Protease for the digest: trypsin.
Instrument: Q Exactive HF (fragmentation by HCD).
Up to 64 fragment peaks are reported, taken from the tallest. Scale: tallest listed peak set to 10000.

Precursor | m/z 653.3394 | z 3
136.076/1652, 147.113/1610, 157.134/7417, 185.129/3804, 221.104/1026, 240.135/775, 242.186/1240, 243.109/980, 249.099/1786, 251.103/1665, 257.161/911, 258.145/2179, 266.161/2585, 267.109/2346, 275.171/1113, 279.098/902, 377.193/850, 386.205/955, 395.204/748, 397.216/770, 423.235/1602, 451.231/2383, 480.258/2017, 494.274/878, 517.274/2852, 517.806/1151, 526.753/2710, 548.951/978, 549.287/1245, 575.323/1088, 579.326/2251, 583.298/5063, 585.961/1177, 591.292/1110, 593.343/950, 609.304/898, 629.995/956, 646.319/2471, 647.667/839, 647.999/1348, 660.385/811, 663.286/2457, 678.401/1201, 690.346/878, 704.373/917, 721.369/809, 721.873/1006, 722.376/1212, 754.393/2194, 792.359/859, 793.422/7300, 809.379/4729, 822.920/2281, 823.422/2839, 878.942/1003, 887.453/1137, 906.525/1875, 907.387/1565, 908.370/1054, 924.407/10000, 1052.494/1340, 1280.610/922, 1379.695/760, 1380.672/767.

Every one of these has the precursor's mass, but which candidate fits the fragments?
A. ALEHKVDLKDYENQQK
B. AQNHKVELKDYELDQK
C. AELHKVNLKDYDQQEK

Option: A; peptide: ALEHKVDLKDYENQQK. Matched b and y fragment ions: 24 for A, 6 for B and 9 for C.

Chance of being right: 0.99
Fragment matches: y1+ 147.113; y2+ 275.171; y4+ 517.274; y5+ 646.319; y6+ 809.379; y7+ 924.407; y8+ 1052.494; y8++ 526.753; y9++ 583.298; y10+ 1280.610; y11+ 1379.695; y11++ 690.346; y12++ 754.393; y13++ 822.920; y13+++ 548.951; y14++ 887.453; b2+ 185.129; b4+ 451.231; b5+ 579.326; b6+ 678.401; b7+ 793.422; b7++ 397.216; b9++ 517.806; b10++ 575.323; b12++ 721.369; y2-H2O+ 257.161; y2-NH3+ 258.145; y3-NH3+ 386.205; y6-NH3+ 792.359; y7-NH3+ 907.387; y14-NH3++ 878.942; b6-H2O+ 660.385; a2+ 157.134; a4+ 423.235; precursor-NH3+++ 647.667; internal LK 242.186; internal NQ 243.109; internal EH-H2O 249.099; internal DY-CO 251.103; internal HK 266.161; internal EH 267.109; internal DY 279.098; internal EHK-H2O 377.193; internal EHK 395.204; internal HKVD 480.258; internal EHKV 494.274; Y immonium 136.076; y13+++ isotope 549.287; precursor-NH3+++ isotope 647.999; b12++ isotope 721.873; b12++ 2nd isotope 722.376; y13++ isotope 823.422